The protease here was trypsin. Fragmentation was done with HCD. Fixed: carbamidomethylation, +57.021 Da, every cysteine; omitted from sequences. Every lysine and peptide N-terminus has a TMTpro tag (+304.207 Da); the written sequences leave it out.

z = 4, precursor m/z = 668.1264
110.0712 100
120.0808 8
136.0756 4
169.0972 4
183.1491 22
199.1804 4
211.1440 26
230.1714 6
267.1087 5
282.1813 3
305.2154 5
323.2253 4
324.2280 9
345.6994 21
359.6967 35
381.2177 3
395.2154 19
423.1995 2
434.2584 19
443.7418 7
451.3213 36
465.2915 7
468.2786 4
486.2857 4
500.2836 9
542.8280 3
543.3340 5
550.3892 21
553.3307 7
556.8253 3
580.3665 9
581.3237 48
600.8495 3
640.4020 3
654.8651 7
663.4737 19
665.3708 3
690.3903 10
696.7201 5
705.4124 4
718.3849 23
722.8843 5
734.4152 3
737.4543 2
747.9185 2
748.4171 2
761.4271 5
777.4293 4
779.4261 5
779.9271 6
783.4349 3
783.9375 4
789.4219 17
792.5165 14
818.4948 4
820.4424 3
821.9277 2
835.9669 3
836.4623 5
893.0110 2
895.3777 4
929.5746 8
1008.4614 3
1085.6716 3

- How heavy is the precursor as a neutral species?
  Evaluating 4 × (m/z − 1.00728) gives 2668.476 Da.

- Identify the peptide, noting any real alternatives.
  EFHAPLIIDEN(deam)GVHELVK
How sure: 99%

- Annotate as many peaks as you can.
  110.07 → Imm-H
120.08 → Imm-F
169.10 → int. AP
183.15 → int. PL-CO
211.14 → int. PL
267.11 → int. HE
282.18 → int. APL
305.22 → tag ion
324.23 → int. PLI
359.70 → b3²⁺
395.22 → b4²⁺
423.20 → int. GVHE
434.26 → b1
443.74 → b5²⁺
451.32 → y1
465.29 → y5²⁺
500.28 → b6²⁺
543.33 → y7²⁺
550.39 → y2
553.33 → a2
556.83 → b7²⁺
581.32 → b2
600.85 → y8²⁺
663.47 → y3
665.37 → y9²⁺
690.39 → a3
718.38 → b3
722.88 → y10²⁺
761.43 → a4
779.43 → y11²⁺
779.93 → y11²⁺ iso1
789.42 → b4
792.52 → y4
835.97 → y12²⁺
836.46 → y12²⁺ iso1
929.57 → y5
1085.67 → y7

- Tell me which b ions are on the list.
  b1, b2, b3, b4, b5, b6 and b7.

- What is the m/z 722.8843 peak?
  The signal at m/z 722.8843 is annotated y10²⁺: the last 10 residues (DENGVHELVK), charge 2+.

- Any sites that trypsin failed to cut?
  It has none.

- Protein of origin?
  UDP-N-acetylhexosamine pyrophosphorylase (UAP1, Q16222), residues 502 to 519.